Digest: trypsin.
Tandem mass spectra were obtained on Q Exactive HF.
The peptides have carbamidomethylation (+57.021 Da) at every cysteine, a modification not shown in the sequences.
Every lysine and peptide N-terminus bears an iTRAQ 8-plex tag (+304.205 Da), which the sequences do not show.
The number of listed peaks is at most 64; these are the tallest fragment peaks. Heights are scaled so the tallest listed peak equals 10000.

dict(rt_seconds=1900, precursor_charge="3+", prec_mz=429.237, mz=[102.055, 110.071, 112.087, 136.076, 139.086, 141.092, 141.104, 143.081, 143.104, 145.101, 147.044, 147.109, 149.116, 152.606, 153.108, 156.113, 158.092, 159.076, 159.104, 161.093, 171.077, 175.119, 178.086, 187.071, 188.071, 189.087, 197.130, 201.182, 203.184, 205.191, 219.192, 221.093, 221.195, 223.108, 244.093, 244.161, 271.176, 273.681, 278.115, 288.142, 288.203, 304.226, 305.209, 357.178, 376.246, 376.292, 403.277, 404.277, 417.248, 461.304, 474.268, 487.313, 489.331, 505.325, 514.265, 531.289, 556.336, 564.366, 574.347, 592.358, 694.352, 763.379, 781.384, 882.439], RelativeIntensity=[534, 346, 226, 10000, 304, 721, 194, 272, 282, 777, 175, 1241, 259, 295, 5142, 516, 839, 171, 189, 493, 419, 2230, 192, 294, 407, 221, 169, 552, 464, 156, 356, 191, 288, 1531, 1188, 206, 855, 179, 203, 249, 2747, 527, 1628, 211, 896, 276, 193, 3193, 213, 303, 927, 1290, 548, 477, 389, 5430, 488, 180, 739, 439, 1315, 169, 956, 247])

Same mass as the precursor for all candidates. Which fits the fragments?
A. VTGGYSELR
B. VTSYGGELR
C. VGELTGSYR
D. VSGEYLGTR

VTSYGGELR, option B.

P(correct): 99%
Identified fragments:
102.055 → E immonium
112.087 → R-NH3 immonium
136.076 → Y immonium
158.092 → y1-NH3
159.076 → internal GE-CO
161.093 → internal TS-CO
171.077 → internal TS-H2O
175.119 → y1
187.071 → internal GE
189.087 → internal TS
221.093 → internal YG
244.093 → internal GGE
271.176 → y2-NH3
278.115 → internal YGG
288.203 → y2
357.178 → internal GGEL
376.292 → a1
404.277 → b1
417.248 → y3
474.268 → y4
487.313 → b2-H2O
505.325 → b2
514.265 → y5-NH3
531.289 → y5
564.366 → a3
574.347 → b3-H2O
592.358 → b3
694.352 → y6
763.379 → y7-H2O
781.384 → y7
882.439 → y8